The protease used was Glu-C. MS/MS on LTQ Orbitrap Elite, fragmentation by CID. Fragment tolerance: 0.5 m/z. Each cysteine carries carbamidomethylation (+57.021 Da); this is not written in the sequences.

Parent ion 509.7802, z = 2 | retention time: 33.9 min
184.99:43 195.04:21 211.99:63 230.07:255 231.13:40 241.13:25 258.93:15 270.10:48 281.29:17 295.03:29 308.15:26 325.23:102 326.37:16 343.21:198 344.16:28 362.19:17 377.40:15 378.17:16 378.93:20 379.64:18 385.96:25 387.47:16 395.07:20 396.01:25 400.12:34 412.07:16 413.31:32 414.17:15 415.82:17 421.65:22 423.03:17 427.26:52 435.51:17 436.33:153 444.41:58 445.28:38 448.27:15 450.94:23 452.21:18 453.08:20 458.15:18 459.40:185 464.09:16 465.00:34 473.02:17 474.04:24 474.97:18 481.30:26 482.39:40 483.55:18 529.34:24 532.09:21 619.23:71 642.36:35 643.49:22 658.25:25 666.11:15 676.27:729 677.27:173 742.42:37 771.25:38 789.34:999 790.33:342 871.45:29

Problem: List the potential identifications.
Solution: TKIGSRVEE (almost certain)

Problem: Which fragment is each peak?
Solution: 211.99 b2-18 | 230.07 b2 | 325.23 b3-18 | 343.21 b3 | 400.12 b4 | 436.33 b8^2 | 459.40 y8^2 | 619.23 y5 | 658.25 y6-18 | 676.27 y6 | 677.27 y6 M+1 | 742.42 b7 | 771.25 y7-18 | 789.34 y7 | 790.33 y7 M+1 | 871.45 b8

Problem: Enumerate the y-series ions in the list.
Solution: y5, y6, y7 and y8.